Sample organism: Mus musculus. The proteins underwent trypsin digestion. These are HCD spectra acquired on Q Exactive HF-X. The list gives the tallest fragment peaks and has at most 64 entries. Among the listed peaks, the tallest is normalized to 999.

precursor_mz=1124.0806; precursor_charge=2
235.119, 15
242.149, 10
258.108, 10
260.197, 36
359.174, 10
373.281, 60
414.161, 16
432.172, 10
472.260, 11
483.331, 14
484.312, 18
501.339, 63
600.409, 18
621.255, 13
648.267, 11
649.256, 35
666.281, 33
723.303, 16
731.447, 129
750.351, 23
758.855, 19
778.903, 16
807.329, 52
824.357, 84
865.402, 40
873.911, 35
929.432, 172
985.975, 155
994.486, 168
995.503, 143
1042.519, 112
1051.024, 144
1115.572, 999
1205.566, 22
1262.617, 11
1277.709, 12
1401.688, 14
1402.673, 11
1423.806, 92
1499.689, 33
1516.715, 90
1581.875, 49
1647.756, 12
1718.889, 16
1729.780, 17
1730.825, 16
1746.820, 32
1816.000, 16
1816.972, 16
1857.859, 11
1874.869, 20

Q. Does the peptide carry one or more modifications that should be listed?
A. No, there is none to report.

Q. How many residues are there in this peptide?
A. A total of 20 residues.

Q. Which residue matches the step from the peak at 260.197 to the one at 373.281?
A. The gap is 113.084, which matches leucine or isoleucine (L/I), residue mass 113.084.

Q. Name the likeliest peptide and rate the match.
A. QESSPHGTPQRPVDMVQLLK - very strong

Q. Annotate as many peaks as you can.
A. 260.197 is y2 +LK; 373.281 is y3 +L; 501.339 is y4 +Q; 600.409 is y5 +V; 731.447 is y6 +M; 1423.806 is y12; 1581.875 is y14 +GT; 1816.000 is y16 +PH; 258.108 is b2 +QE; 432.172 is b4 +SS; 666.281 is b6 +PH; 723.303 is b7 +G; 824.357 is b8 +T; 1205.566 is b11 +PQR; 1401.688 is b13 +PV; 1516.715 is b14 +D; 758.855 is b14(2+); 1647.756 is b15 +M; 1746.820 is b16 +V; 873.911 is b16(2+); 1874.869 is b17 +Q; 994.486 is b18(2+) +L; 1051.024 is b19(2+) +L; 483.331 is y4-H2O; 484.312 is y4-NH3; 414.161 is b4-H2O; 648.267 is b6-H2O; 649.256 is b6-NH3; 807.329 is b8-NH3; 1499.689 is b14-NH3; 750.351 is b14-NH3(2+); 1729.780 is b16-NH3; 865.402 is b16-NH3(2+); 1857.859 is b17-NH3; 929.432 is b17-NH3(2+); 985.975 is b18-NH3(2+); 1042.519 is b19-NH3(2+); 1115.572 is p-NH3(2+); 235.119 is PH internal; 242.149 is QL internal; 359.174 is MVQ internal; 472.260 is MVQL internal

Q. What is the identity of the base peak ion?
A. m/z 1115.572 represents p-NH3(2+), namely the whole peptide after loss of ammonia.

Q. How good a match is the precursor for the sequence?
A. The calculated m/z comes out at 1124.0812, for an error of -0.5 ppm.

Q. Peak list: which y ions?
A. y2, y3, y4, y5, y6, y12, y14 and y16.

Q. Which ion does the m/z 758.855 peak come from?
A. The signal at m/z 758.855 corresponds to b14(2+), namely the first 14 residues (QESSPHGTPQRPVD), charge 2+.